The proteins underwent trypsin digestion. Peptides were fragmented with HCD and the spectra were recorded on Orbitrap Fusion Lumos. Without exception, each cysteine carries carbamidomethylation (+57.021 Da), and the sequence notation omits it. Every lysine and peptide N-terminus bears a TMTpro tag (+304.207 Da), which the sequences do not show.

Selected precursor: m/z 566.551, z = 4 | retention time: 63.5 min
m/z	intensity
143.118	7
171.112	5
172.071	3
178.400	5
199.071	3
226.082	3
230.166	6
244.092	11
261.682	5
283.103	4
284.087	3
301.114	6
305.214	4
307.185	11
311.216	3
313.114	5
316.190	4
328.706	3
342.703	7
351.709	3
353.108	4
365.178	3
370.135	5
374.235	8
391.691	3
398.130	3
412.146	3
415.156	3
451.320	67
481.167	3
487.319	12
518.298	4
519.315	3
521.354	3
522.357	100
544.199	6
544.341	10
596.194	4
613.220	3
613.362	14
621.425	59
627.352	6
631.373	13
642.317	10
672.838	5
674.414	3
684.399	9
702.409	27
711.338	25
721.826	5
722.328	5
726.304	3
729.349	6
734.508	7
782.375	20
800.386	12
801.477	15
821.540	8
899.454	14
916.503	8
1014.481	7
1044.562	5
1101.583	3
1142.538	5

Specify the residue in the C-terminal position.
Lysine [K].

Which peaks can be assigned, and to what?
451.320  y1+ +K
522.357  y2+ +A
261.682  y2++
621.425  y3+ +V
311.216  y3++
734.508  y4+ +I
821.540  y5+ +S
642.317  b3+ +S(+79.97)IG
729.349  b4+ +S
800.386  b5+ +A
899.454  b6+ +V
1014.481  b7+ +D
1142.538  b8+ +Q
487.319  b2-H3PO4+
544.341  b3-H3PO4+
631.373  b4-H3PO4+
711.338  b4-H2O+
702.409  b5-H3PO4+
782.375  b5-H2O+
801.477  b6-H3PO4+
916.503  b7-H3PO4+
1044.562  b8-H3PO4+
1101.583  b9-H3PO4+
143.118  int IG-CO
171.112  int IG
172.071  int GN
244.092  int DQ
301.114  int DQG
415.156  int DQGN
305.214  whole tag

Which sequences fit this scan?
S(+79.97)IGSAVDQGNESIVAK
How sure: near certain, 99%

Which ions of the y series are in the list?
y1, y2, y3, y4 and y5.

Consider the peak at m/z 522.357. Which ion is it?
Ion y2+ is the peak at m/z 522.357: the last 2 residues (AK), charge 1+.